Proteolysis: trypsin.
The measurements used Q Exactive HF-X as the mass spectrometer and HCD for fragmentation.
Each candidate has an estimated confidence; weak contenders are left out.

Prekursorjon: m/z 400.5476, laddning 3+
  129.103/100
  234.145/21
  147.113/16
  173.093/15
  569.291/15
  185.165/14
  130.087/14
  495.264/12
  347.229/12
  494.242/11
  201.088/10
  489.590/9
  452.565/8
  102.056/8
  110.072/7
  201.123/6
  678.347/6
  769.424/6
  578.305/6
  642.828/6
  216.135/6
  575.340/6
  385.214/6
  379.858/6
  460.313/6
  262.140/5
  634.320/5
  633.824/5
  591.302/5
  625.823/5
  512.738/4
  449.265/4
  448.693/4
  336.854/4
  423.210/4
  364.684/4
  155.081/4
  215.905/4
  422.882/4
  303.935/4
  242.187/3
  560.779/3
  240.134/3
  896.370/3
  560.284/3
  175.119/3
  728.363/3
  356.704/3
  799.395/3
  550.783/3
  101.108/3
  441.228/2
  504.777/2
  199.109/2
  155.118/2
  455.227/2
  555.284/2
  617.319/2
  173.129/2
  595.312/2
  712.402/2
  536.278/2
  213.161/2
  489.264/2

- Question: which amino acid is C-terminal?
  Lysine [K].

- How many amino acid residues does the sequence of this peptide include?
  11 residues in total.

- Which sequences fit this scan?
  VISTAHSLEDK (prob. 99%)

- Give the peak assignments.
  129.103 (y1-H2O), 147.113 (y1), 185.165 (a2), 130.087 (y1-NH3), 494.242 (y9 2+), 102.056 (immonium E), 110.072 (immonium H), 262.140 (y2), 591.302 (y5), 364.684 (y6 2+), 728.363 (y6), 799.395 (y7), 550.783 (y10 2+), 101.108 (immonium K), 213.161 (b2)

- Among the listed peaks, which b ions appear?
  b2.

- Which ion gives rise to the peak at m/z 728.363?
  The peak at m/z 728.363 comes from y6, that is, the last 6 residues (HSLEDK), charge 1+.

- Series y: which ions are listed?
  y1, y2, y5, y6, y7, y9 and y10.